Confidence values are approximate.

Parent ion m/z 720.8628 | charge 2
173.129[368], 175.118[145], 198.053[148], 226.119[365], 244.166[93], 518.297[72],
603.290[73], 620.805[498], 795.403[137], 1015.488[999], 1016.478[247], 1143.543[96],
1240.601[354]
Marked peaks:
y1 +R 175.12
y4 +TIE 518.30
y6 +NY 795.40
y8 +GY 1015.49
y9 +Q 1143.54
y10 +P 1240.60
y10(2+) 620.81
a2 173.13
int PQ 226.12
Match: TVPQGYNYTIER [99%]
Modified residues: none
Explained intensity: 84%
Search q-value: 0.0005
From protein: SPFH domain/Band 7 family protein (BruAb2_0075, Q57A08)
Protein's organism: Brucella abortus
Order not shown by the fragments: T1-V2, G5-Y6, N7-Y8, T9-E11

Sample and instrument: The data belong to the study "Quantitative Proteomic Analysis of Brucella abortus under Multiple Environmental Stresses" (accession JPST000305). This one is from Brucella abortus. Sample conditions: strain: 104-M; material: cells. The proteins were cleaved with trypsin. Mass spectrometer: Q Exactive.